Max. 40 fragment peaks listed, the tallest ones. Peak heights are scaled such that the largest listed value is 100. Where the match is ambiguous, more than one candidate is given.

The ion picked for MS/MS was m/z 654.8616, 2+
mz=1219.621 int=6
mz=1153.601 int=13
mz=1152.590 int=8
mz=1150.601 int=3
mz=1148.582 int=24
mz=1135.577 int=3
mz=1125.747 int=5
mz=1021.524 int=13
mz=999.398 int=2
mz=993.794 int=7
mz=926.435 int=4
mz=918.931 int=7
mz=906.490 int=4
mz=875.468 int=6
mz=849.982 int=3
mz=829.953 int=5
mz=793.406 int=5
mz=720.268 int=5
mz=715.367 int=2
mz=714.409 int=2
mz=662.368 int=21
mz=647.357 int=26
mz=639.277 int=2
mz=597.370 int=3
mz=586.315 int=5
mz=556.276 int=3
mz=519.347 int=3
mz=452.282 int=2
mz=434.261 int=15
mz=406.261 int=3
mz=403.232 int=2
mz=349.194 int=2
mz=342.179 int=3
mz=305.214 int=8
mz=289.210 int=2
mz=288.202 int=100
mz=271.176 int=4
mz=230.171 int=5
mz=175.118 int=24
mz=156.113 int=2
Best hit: (tmtpro)-ELDMLDIR 0.98
Modifications: a TMTpro tag on the N-terminus; Chemical formula: C50[13C]7H98N12[15N]2O18S; Share of listed intensity explained: 64%; Backbone bonds with an ion: 6 of 7; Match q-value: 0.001; Residues the ladder does not order: L2-D3
Interpreted peaks: 175.118 [y1], 271.176 [y2-NH3], 288.202 [y2], 305.214 [tag ion], 403.232 [y3], 406.261 [a1], 434.261 [b1], 519.347 [a2], 647.357 [y5], 662.368 [b3], 793.406 [b4], 875.468 [y7], 906.490 [b5], 1021.524 [b6]

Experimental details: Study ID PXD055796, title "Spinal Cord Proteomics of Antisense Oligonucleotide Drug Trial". Sample: Homo sapiens. Sample conditions: run type: fraction series; material: spinal cord tissue; extract: high-pH reversed-phase peptide fraction; fraction: 57. The digestion used trypsin. Precursors were fragmented using HCD; instrument: Orbitrap Astral.